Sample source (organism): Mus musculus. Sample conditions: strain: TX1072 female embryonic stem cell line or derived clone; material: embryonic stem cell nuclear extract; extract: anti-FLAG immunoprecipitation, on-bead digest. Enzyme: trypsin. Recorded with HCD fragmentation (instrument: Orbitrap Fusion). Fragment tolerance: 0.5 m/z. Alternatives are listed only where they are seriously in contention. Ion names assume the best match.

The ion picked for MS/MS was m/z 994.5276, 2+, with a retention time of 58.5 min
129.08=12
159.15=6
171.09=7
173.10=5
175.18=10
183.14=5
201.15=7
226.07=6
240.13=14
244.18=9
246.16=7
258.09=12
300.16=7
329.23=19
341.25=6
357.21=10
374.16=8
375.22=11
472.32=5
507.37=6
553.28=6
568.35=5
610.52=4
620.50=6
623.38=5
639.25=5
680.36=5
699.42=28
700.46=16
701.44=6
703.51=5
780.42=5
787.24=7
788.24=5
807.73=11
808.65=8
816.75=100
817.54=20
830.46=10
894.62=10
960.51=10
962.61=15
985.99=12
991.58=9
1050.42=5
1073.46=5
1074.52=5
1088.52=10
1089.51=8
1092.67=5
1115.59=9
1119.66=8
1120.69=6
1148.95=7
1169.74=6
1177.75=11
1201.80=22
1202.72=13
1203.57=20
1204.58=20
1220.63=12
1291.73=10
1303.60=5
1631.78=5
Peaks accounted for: 175.18 [y1 +R], 507.37 [y4 +NAF], 620.50 [y5 +L], 991.58 [y8 +EEI], 1119.66 [y9 +K], 1220.63 [y10 +T], 1291.73 [y11 +A], 703.51 [y12²⁺ +N], 1631.78 [y14 +PE], 816.75 [y14²⁺], 894.62 [y16²⁺ +GV], 201.15 [b2 +LS], 258.09 [b3 +G], 357.21 [b4 +V], 375.22 [y3-H2O], 1203.57 [y10-NH3], 183.14 [b2-H2O], 240.13 [b3-H2O], 680.36 [b7-NH3], 173.10 [a2], 329.23 [a4], 1120.69 [y9 13C]
Assignment: LSGVPENATKEEILNAFR
Estimated probability: 0.99
Could also be: none in contention
Chemical formula: C87H142N24O29; Matched intensity: 44%; Bond coverage: 11 of 17; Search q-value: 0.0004; Protein match: RNA binding motif protein 6 (Rbm6, S4R1W5); Position in protein: 460-477; Precursor neutral mass: 1987.041 Da; Stretches of unproven order: L1-S2, P5-E6, E11-I13, N15-F17